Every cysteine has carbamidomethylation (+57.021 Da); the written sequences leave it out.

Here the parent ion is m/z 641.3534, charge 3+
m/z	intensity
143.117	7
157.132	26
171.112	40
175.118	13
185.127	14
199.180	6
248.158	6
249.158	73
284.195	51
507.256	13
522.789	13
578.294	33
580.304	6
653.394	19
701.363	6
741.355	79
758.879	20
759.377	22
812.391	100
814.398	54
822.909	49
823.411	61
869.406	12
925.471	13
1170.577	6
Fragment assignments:
y2+ +TK 248.158
y4+ +CV 507.256
y5+ +A 578.294
y6+ +Y 741.355
y7+ +A 812.391
y8+ +L 925.471
y11+ +GST 1170.577
b2+ +VA 171.112
b3+ +I 284.195
b8+ 653.394
a2+ 143.117
AI-CO internal 157.132
AI internal 185.127
What it could be:
1. VAIIGAGAVGSTLAYACVTK - 99%
Modifications: only the fixed ones; Formula: C85H144N22O26S; Error: +2.1 ppm; Intensity explained: 55%; Cleavages seen: 10 of 19; Stretches of unproven order: V1-A2, I4-A8, G10-T12, C17-V18, T19-K20

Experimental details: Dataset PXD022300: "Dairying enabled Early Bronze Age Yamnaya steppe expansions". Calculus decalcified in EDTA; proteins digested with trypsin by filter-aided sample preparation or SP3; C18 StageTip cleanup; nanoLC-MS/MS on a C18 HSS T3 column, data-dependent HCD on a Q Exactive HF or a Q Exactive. The sample: organism: Homo sapiens; material: dental calculus (ancient). Digestion of the proteins employed trypsin. These spectra were measured on Q Exactive HF.